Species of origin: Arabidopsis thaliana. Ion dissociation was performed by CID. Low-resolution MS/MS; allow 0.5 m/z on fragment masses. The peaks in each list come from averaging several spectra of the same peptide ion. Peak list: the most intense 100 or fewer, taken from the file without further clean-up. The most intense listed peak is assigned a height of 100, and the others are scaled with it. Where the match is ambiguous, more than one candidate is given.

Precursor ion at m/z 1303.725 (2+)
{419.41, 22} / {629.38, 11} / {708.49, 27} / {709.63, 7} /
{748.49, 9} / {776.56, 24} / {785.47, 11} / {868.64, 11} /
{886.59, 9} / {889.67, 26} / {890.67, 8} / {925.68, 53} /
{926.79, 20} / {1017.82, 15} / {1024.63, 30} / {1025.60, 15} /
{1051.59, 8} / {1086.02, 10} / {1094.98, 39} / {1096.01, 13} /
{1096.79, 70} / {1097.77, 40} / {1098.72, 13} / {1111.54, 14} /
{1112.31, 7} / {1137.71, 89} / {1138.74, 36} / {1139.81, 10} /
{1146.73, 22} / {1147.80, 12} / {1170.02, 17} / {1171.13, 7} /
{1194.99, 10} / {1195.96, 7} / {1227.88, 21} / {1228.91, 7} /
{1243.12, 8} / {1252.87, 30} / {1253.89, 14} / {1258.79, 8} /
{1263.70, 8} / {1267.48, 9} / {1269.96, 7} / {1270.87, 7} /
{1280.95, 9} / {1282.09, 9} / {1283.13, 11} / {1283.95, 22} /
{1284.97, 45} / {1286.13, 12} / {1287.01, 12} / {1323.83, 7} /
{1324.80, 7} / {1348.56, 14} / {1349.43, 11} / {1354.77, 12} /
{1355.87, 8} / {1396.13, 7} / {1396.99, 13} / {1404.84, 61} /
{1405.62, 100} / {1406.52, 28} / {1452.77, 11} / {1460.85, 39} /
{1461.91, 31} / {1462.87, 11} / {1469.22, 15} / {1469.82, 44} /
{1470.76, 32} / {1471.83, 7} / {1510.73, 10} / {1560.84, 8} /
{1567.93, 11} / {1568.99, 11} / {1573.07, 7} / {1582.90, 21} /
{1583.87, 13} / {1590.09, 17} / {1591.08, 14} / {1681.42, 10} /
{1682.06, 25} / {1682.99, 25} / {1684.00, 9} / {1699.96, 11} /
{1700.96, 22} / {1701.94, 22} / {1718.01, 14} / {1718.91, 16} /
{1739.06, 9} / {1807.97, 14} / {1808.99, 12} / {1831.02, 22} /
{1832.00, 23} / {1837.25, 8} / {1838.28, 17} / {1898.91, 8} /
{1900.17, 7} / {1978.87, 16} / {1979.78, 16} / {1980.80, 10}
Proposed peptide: [iTRAQ8plex]-NPLFIQEHADIVGC[Carbamidomethyl]PIILPR [0.99]
Chemical formula: C112[13C]7H192N31[15N]O31S
Matched intensity: 54%
Backbone bonds with an ion: 13 of 19
Stretches of unproven order: P2-L3, P15-R20
Fragment ions: y6 at 708.49; y7 at 868.64; y8 at 925.68; y9 at 1024.63; y10 at 1137.71; y11 at 1252.87; y12 at 1323.83; y13 at 1460.85; y14 at 1590.09; y15 at 1718.01; y16 at 1831.02; y19++ at 1094.98; b1 at 419.41; b3 at 629.38; b4 at 776.56; b5 at 889.67; b6 at 1017.82; b7 at 1146.73; b8 at 1283.95; b9 at 1354.77; b10 at 1469.82; b11 at 1582.90; b12 at 1682.06; b13 at 1739.06; b14 at 1898.91; y14-NH3 at 1573.07; y15-H2O at 1699.96; y15-NH3 at 1700.96; b10-NH3 at 1452.77; a4 at 748.49; y6 isotope at 709.63; b5 isotope at 890.67; y8 isotope at 926.79; y9 isotope at 1025.60; y10 isotope at 1138.74; b7 isotope at 1147.80; y11 isotope at 1253.89; y12 isotope at 1324.80; b9 isotope at 1355.87; y13 isotope at 1461.91; b10 isotope at 1470.76; b11 isotope at 1583.87; y14 isotope at 1591.08; b12 isotope at 1682.99; y15-NH3 isotope at 1701.94; y15 isotope at 1718.91; y16 isotope at 1832.00